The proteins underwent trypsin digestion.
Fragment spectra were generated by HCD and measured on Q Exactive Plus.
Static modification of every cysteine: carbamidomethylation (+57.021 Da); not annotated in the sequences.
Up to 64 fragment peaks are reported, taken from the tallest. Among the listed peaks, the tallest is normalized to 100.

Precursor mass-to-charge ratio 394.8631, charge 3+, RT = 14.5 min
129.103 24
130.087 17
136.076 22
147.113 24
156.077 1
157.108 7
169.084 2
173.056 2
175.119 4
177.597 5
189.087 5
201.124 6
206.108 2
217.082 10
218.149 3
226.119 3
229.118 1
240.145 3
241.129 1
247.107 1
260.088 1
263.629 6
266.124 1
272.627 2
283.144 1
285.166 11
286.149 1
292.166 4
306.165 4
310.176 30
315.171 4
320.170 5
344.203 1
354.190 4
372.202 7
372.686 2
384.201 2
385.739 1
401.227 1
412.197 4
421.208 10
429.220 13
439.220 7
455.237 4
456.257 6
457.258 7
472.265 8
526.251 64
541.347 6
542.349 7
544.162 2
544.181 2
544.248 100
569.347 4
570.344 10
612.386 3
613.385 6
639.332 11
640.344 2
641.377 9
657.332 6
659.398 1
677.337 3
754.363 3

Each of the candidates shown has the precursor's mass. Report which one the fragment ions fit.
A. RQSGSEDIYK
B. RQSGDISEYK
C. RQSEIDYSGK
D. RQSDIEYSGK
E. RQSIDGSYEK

Candidate B: RQSGDISEYK. How many b and y ions does each candidate match? 6 for A, 15 for B, 3 for C, 3 for D and 8 for E.

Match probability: 0.99
Annotation:
129.103: y1-H2O
130.087: y1-NH3
136.076: immonium Y
147.113: y1
173.056: int. GD
177.597: b3-H2O²⁺
189.087: int. SE-CO
201.124: int. IS
206.108: b4-H2O²⁺
217.082: int. SE
229.118: int. DI
260.088: int. SGD
263.629: y4²⁺
272.627: b5²⁺
285.166: b2
292.166: y2-H2O
310.176: y2
320.170: y5²⁺
344.203: a3
354.190: b3-H2O
372.202: b3
372.686: b7²⁺
401.227: a4
412.197: b4-NH3
421.208: y3-H2O
429.220: b4
439.220: y3
526.251: y4
544.248: b5
639.332: y5
657.332: b6
754.363: y6